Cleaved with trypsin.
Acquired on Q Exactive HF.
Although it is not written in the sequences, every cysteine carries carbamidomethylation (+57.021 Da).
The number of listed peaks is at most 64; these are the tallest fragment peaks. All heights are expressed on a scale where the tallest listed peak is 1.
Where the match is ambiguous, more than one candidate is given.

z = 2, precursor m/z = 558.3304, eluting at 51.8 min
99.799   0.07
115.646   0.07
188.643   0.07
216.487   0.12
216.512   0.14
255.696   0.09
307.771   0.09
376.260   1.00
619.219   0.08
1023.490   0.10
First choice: AERAQALKTK
Assignment confidence: 60%
Could also be: something else, probability 40%
Observed mass: 1114.646 Da
Matched peaks:
376.260 → y3